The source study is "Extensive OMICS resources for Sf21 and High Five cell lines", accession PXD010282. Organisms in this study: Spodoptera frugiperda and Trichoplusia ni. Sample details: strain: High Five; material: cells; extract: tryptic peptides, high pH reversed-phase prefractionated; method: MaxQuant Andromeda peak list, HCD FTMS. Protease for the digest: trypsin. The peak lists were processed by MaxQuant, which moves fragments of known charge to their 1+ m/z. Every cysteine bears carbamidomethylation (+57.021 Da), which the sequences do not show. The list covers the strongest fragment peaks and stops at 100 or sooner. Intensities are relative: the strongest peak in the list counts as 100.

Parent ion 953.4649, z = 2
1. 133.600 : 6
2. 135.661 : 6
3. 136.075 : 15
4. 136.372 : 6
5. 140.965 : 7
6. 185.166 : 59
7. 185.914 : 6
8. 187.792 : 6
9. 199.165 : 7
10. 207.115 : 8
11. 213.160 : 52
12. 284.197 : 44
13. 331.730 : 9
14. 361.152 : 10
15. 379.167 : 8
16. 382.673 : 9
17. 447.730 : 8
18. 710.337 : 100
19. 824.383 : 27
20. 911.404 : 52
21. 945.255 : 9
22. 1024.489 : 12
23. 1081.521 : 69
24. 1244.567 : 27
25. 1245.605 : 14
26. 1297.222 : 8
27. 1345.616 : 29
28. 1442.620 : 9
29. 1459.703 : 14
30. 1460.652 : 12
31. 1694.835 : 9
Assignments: y6 710.337, y7 +N 824.383, y8 +S 911.404, y9 +I 1024.489, y10 +G 1081.521, y11 +Y 1244.567, y12 +T 1345.616, b2 +VI 213.160, b3 +A 284.197, y13-NH3 1442.620, a2 185.166, Y immonium 136.075
Call: VIAYNTYGISNPTYSDK
Confidence in the match: almost certain
Modified residues: none | Mass error: -0.2 ppm | Cleavages seen: 9 of 16 | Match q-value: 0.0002 | Protein: Hemolin (LOC113508005, A0A7E5X0Q0) | Protein positions: 1907-1923